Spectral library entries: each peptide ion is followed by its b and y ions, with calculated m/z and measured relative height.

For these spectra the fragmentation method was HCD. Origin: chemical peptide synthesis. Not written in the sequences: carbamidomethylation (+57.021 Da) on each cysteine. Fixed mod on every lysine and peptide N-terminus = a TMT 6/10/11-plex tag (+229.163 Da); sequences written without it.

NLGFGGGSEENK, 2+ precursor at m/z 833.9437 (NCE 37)
344.213 100 b1
376.276 37 y1
457.297 40 b2
490.319 38 y2
514.319 47 b3
619.361 22 y3
661.387 24 b4
718.409 15 b5
748.404 11 y4
775.430 11 b6
832.451 8 b7
835.436 9 y5
892.457 12 y6
919.484 7 b8
949.479 16 y7
1006.500 38 y8
1048.526 15 b9
1153.569 17 y9
1177.569 15 b10
1210.590 37 y10
1291.612 10 b11
1323.674 18 y11

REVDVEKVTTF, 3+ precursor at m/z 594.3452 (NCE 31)
166.086 14 y1
193.639 1 b1^2+
258.161 6 b2^2+
267.134 20 y2
307.695 2 b3^2+
365.208 100 b4^2+
368.182 2 y3
386.271 1 b1
414.742 4 b5^2+
479.264 14 b6^2+
515.314 4 b2
657.893 34 b7^2+
707.427 35 b8^2+
729.409 11 b4
757.951 27 b9^2+
808.475 10 b10^2+
824.508 12 y5
828.478 3 b5
953.551 9 y6
957.520 4 b6
1052.619 38 y7
1167.646 2 y8
1266.714 3 y9

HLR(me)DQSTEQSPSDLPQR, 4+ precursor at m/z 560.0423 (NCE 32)
175.119 8 y1
200.619 8 y3^2+
303.178 4 y2
367.229 1 b1
400.230 60 y3
404.217 5 b8^3+
406.717 61 y7^2+
446.904 3 b9^3+
447.261 3 b5^2+
450.233 5 y8^2+
475.914 7 b10^3+
490.777 8 b6^2+
508.265 1 b11^3+
513.314 35 y4
541.301 22 b7^2+
605.823 97 b8^2+
628.341 22 y5
669.852 100 b9^2+
713.368 72 b10^2+
715.373 35 y6
765.457 2 b4
805.410 2 b12^2+
812.426 55 y7
862.924 17 b13^2+
899.458 8 y8
1210.638 2 b8